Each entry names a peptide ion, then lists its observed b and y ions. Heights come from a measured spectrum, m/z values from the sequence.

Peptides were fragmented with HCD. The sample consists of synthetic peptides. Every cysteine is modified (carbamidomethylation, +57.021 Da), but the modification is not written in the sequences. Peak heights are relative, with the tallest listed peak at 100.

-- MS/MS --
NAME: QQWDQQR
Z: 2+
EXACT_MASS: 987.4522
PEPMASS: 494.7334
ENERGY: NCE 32
Mass,height (%),annotation
732.342,100,y5
546.263,65,y4
431.236,52,y3
175.119,21,y1
303.178,18,y2
257.124,9,b2
366.675,6,y5²⁺
860.401,6,y6
558.231,1,b4
814.348,1,b6
443.204,1,b3

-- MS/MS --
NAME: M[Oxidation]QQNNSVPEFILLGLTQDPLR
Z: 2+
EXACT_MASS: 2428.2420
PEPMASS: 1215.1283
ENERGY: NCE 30
Mass,height (%),annotation
1611.911,100,y14
385.256,57,y3
899.495,41,y8
899.509,41,y16²⁺
1125.663,26,y10
404.160,22,b3
1012.579,20,y9
276.101,18,b2
729.389,17,y6
632.246,14,b5
719.278,12,b6
818.346,10,b7
518.203,9,b4
1385.815,9,y12
1238.747,8,y11
175.119,7,y1
500.283,6,y4
842.473,6,y7
628.341,5,y5
1710.979,2,y15
1798.011,2,y16

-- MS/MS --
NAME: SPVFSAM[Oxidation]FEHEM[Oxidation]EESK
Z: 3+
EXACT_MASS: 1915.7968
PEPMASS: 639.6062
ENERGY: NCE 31
Mass,height (%),annotation
817.329,100,y13²⁺
185.092,67,b2
743.795,62,y12²⁺
866.863,43,y14²⁺
284.160,40,b3
234.145,40,y2
700.279,26,y11²⁺
147.113,25,y1
639.265,24,y5
905.367,23,y7
664.760,14,y10²⁺
1034.410,12,y8
1181.478,12,y9
768.308,11,y6
431.229,10,b4
591.243,9,y9²⁺
453.187,9,y7²⁺
363.187,8,y3
575.255,6,b10²⁺
492.230,4,y4
736.333,3,b7

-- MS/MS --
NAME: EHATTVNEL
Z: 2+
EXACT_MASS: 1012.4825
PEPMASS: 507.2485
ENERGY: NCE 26
Mass,height (%),annotation
753.353,100,b7
639.310,78,b6
882.395,76,b8
132.102,59,y1
540.241,37,b5
441.701,30,b8²⁺
375.187,18,y3
261.145,16,y2
439.194,16,b4
377.180,16,b7²⁺
338.146,16,b3
267.109,15,b2
320.158,5,b6²⁺
575.304,3,y5
474.256,2,y4

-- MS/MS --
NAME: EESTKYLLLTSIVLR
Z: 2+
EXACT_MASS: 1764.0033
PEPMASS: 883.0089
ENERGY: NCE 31
Mass,height (%),annotation
1190.751,100,y10
1027.687,71,y9
914.603,69,y8
801.519,60,y7
688.435,39,y6
738.330,22,b6
851.415,18,b7
753.966,16,y13²⁺
659.926,15,y11²⁺
587.388,14,y5
1318.846,13,y11
175.119,12,y1
964.499,10,b8
818.488,9,y14²⁺
1077.583,9,b9
575.267,8,b5
259.092,7,b2
710.450,7,y12²⁺
447.172,6,b4
387.271,6,y3
500.355,4,y4
288.203,4,y2
346.124,4,b3
1419.893,4,y12
1506.925,3,y13
1178.630,2,b10

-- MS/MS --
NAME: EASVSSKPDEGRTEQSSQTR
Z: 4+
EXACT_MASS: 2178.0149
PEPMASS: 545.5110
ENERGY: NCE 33
Mass,height (%),annotation
745.845,100,y13²⁺
598.286,78,y16³⁺
660.319,27,y18³⁺
639.805,16,y11²⁺
631.308,14,y17³⁺
540.264,13,y14³⁺
569.275,9,y15³⁺
497.566,8,y13³⁺
896.925,7,y16²⁺
697.319,7,y12²⁺
575.284,6,y10²⁺
592.606,6,b17³⁺
809.893,5,y14²⁺
683.998,5,y19³⁺
853.409,4,y15²⁺
201.087,4,b2
737.344,3,b14²⁺
578.289,3,y5
491.257,2,y4
534.585,2,b15³⁺
288.119,2,b3
276.167,2,y2
175.119,1,y1

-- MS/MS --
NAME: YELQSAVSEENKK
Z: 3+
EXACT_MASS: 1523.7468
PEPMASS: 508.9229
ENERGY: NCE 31
Mass,height (%),annotation
616.828,100,y11²⁺
734.368,88,y6
293.113,66,b2
147.113,56,y1
991.505,56,y9
681.349,45,y12²⁺
833.436,42,y7
560.286,34,y10²⁺
904.473,23,y8
692.325,21,b6
417.222,19,y7²⁺
496.256,17,y9²⁺
518.293,17,y4
367.688,16,y6²⁺
791.393,12,b7
534.256,10,b4
389.251,9,y3
275.208,8,y2
452.740,7,y8²⁺
406.197,6,b3

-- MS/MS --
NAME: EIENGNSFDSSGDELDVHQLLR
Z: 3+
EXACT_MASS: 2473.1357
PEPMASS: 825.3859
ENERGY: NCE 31
Mass,height (%),annotation
666.405,100,y5
880.500,91,y7
734.873,79,y13²⁺
792.387,73,y14²⁺
529.346,59,y4
765.473,55,y6
175.119,49,y1
865.921,49,y15²⁺
993.584,47,y8
1122.627,43,y9
401.287,42,y3
909.437,39,y16²⁺
1294.675,36,y11
691.357,35,y12²⁺
243.134,35,b2
1381.707,30,y12
288.203,28,y2
1468.739,27,y13
1583.766,24,y14
1237.654,23,y10
647.841,23,y11²⁺
497.296,17,y8²⁺
994.969,16,y18²⁺
561.817,15,y9²⁺
383.240,14,y6²⁺
333.706,12,y5²⁺
1051.990,11,y19²⁺
619.330,8,y10²⁺

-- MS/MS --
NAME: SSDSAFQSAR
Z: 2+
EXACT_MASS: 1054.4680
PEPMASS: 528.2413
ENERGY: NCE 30
Mass,height (%),annotation
608.315,100,y5
881.411,54,y8
766.384,51,y7
679.352,45,y6
461.247,42,y4
175.071,37,b2
333.188,24,y3
290.098,20,b3
175.119,11,y1
448.167,9,b5
968.443,8,y9
377.130,7,b4
246.156,6,y2
383.696,4,y7²⁺

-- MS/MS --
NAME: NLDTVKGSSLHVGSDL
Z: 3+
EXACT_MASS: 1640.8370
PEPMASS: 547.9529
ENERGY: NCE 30
Mass,height (%),annotation
707.862,100,y14²⁺
132.102,83,y1
755.878,70,b15²⁺
971.479,36,y10
228.134,32,b2
764.404,23,y15²⁺
650.349,20,y13²⁺
550.291,18,y11²⁺
576.804,17,b11²⁺
247.129,17,y2
490.251,12,y5
627.310,12,y6
1099.574,11,y11
599.825,10,y12²⁺
827.426,6,y8
343.161,6,b3
740.394,6,y7
626.338,5,b12²⁺
1015.542,4,b10
698.365,4,b14²⁺
914.458,4,y9
728.394,3,b7
444.209,2,b4

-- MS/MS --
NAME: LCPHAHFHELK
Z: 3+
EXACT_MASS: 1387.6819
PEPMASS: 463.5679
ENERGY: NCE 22
Mass,height (%),annotation
558.291,100,y9²⁺
274.122,21,b2
638.306,10,y10²⁺
509.764,6,y8²⁺
565.253,5,b9²⁺
260.197,4,y2
881.463,3,y7
147.113,1,y1
441.235,1,y7²⁺
621.795,1,b10²⁺
405.716,1,y6²⁺
810.426,1,y6

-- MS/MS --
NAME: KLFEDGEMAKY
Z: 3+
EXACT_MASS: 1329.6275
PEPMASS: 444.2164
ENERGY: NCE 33
Mass,height (%),annotation
310.176,100,y2
381.213,98,y3
512.254,81,y4
182.081,68,y1
389.255,44,b3
690.346,36,b6
633.324,32,b5
518.297,27,b4
819.388,23,b7
242.186,22,b2
256.630,9,y4²⁺